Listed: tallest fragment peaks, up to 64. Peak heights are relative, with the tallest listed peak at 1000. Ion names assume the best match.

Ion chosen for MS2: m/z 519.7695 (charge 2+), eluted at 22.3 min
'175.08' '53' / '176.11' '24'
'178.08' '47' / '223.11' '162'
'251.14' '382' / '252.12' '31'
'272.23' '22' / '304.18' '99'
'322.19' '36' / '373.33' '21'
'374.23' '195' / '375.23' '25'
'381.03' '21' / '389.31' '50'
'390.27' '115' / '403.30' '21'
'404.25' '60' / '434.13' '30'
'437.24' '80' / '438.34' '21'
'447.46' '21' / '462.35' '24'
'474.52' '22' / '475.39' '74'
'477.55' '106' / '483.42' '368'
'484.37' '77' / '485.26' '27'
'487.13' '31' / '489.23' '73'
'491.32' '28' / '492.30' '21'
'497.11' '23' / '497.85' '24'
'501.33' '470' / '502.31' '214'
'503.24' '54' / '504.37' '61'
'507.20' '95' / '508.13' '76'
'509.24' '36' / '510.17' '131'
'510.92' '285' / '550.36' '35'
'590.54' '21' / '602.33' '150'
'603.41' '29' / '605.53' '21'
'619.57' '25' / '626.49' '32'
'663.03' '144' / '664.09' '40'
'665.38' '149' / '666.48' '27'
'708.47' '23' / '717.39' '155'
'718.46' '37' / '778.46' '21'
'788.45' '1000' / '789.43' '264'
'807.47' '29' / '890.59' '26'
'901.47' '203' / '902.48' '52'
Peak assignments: y1 +R = 175.08; y4 +AAG = 374.23; y5 +D = 489.23; y6 +L = 602.33; y7 +D = 717.39; y8 +A = 788.45; y9 +L = 901.47; b2 +HL = 251.14; b3 +A = 322.19; b4 +D = 437.24; b5 +L = 550.36; b6 +D = 665.38; b8 +AA = 807.47; b3-H2O = 304.18; a2 = 223.11; prec-H2O²⁺ = 510.92; y4 13C = 375.23; b4 13C = 438.34; y6 13C = 603.41; b6 13C = 666.48; y9 13C = 902.48
Match: HLADLDAAGR
How sure: near certain
Mods: none
Elemental formula: C43H71N15O15
Calculated monoisotopic mass: 1037.5254 Da
Precursor error: -0.9 ppm
Intensity explained: 51%
Bonds covered: 8 of 9
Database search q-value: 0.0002
Protein: Probable dual-specificity RNA methyltransferase RlmN (rlmN, P9WH15)
Position in protein: 18-27
Taxon: Mycobacterium tuberculosis
Order not fixed by the main ion series: none

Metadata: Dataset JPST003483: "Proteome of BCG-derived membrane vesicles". Derived from Mycobacterium tuberculosis variant bovis BCG. The sample: strain: BCG; material: membrane vesicles; extract: SDS-PAGE in-gel tryptic digest. Digest: trypsin. The instrument was LTQ Orbitrap Velos Pro. Fragment tolerance: 0.5 m/z.